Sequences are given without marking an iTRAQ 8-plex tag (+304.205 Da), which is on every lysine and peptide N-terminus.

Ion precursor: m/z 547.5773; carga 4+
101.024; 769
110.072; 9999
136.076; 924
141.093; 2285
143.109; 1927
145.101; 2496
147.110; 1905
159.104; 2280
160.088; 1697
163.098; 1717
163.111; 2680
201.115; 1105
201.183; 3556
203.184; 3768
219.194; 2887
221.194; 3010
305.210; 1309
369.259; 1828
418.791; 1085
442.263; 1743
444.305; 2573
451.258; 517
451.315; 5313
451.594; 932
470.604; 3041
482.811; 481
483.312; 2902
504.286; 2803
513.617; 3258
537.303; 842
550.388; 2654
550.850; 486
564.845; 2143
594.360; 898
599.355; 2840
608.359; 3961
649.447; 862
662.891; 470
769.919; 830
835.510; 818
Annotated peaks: 451.315: y(1) +K; 550.388: y(2) +V; 649.447: y(3) +V; 835.510: y(5) +GE; 369.259: b(1)(2+) +K; 418.791: b(2)(2+) +V; 483.312: b(3)(2+) +E; 564.845: b(4)(2+) +Y; 608.359: b(5)(2+) +S; 451.594: b(6)(3+) +H; 470.604: b(7)(3+) +G; 769.919: b(8)(2+) +E; 513.617: b(8)(3+); 599.355: b(5)-H2O(2+); 110.072: immonium H; 136.076: immonium Y; 305.210: intact tag
Peptide matches:
1) KVEYSHGEVVK (confidence 99%)
Elemental formula: C78[13C]21H163N24[15N]3O27; Monoisotopic mass: 2186.2827 Da; Matched intensity: 51%

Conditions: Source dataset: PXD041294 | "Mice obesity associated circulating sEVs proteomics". Experimental condition: organism: Mus musculus; strain: C57BL/6; material: circulating small extracellular vesicles from blood; extract: ultracentrifugation-purified small extracellular vesicles, tryptic peptides; diet: control diet and high fat diet samples mixed (iTRAQ). Protein cleavage by trypsin. The data come from Q Exactive.